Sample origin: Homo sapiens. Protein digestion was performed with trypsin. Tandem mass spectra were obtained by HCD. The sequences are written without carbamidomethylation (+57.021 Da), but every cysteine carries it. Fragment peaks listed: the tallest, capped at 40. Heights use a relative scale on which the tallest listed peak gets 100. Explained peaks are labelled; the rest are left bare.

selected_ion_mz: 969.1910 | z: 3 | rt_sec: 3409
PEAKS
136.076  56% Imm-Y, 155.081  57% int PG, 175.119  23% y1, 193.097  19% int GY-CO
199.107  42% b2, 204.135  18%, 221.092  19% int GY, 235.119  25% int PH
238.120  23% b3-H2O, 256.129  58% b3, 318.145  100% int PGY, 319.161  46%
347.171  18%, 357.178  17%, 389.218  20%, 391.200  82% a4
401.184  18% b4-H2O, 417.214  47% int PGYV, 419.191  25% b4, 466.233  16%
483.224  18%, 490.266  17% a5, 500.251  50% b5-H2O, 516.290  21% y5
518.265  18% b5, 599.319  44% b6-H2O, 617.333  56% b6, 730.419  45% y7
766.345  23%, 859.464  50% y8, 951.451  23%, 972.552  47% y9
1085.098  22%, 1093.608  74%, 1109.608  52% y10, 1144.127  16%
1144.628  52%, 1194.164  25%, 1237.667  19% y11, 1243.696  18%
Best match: TPGYVVTPHTM[+15.9949]NLLKQHLEITGGQVR [0.90]
Mods: oxidation on M11 | Calculated mass: 2904.5280 Da | Matched intensity: 71% | Source protein: Glutamine--tRNA ligase (QARS1, P47897) | Protein positions: 240-265 | Observed mass: 2904.551 Da | Order not shown by the fragments: T1-P2, T7-K15, I20-T21, G22-V25